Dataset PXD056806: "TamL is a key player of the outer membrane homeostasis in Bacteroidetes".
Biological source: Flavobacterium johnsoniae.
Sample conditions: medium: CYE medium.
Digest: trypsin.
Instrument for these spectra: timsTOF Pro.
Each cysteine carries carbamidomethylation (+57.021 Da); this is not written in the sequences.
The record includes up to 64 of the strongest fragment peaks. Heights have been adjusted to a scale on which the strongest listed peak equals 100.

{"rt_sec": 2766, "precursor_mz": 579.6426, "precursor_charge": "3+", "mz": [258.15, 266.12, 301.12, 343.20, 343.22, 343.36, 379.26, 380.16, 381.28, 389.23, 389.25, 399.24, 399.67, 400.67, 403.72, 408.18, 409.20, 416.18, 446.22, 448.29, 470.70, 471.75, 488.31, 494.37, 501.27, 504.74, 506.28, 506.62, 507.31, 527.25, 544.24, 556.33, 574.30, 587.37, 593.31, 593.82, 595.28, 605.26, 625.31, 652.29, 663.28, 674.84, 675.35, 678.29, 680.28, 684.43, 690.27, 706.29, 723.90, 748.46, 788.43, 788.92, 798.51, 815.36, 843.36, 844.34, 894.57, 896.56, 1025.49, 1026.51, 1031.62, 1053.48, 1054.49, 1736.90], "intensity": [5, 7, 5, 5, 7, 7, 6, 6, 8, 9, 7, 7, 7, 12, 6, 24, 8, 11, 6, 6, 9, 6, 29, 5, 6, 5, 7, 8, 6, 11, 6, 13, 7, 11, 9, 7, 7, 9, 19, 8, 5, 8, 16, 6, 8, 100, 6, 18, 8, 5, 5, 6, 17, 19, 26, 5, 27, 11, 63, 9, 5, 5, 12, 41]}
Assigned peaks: 389.23 -> y3 | 488.31 -> y4 | 587.37 -> y5 | 684.43 -> y6 | 894.57 -> y8 | 1031.62 -> y9 | 506.28 -> y13^3 | 706.29 -> b6 | 843.36 -> b7 | 470.70 -> b8^2 | 1053.48 -> b9 | 527.25 -> b9^2 | 625.31 -> b11^2 | 674.84 -> b12^2 | 258.15 -> y2-H2O | 507.31 -> y9-H2O^2 | 1025.49 -> a9 | 1736.90 -> precursor | 266.12 -> int. GAH | 380.16 -> int. GAHN
Proposed peptide: YGAHNYHPLPVVLEK - almost certain, 99%
Modifications: none
Calculated monoisotopic mass: 1735.9046 Da
Explained intensity: 53%
Bond coverage: 8 of 14
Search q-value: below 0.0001
Measured neutral mass: 1735.906 Da